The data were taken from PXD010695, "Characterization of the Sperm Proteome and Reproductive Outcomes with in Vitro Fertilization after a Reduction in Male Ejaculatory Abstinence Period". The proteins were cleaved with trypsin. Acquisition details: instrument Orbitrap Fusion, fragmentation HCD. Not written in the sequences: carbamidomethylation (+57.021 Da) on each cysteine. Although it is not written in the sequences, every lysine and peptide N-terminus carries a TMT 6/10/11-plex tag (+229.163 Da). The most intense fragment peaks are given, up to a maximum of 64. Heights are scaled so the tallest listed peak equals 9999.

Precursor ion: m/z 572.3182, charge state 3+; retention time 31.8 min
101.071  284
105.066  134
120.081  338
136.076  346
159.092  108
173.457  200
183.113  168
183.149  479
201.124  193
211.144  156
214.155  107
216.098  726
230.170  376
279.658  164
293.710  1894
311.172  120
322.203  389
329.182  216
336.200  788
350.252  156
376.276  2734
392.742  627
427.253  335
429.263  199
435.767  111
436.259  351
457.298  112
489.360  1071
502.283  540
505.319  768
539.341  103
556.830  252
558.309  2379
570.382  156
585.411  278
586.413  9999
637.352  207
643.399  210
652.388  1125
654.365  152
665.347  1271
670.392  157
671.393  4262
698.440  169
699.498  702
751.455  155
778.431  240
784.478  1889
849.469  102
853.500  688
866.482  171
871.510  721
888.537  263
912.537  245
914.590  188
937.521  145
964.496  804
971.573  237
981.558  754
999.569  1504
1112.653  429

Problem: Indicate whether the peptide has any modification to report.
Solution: No.

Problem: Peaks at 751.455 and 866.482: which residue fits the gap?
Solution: For a gap of 115.027, the match is aspartate (D), with residue mass 115.027.

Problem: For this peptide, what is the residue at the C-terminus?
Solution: K, lysine.

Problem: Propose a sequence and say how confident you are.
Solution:
#1 GTNYLADVFEK [0.99]

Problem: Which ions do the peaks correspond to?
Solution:
376.276,y1
665.347,b4
652.388,y3
964.496,b7
505.319,y2
502.283,b3
230.170,whole tag
136.076,Y immonium
120.081,F immonium
778.431,b5
637.352,a4
866.482,y5
751.455,y4
937.521,y6
849.469,b6

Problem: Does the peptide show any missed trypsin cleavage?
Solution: No site was missed.

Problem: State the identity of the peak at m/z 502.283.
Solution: m/z 502.283 is due to b3, that is, the first 3 residues (GTN), charge 1+.

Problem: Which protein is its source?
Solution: Protein S100-A7 (S100A7, P31151), residues 51 to 61.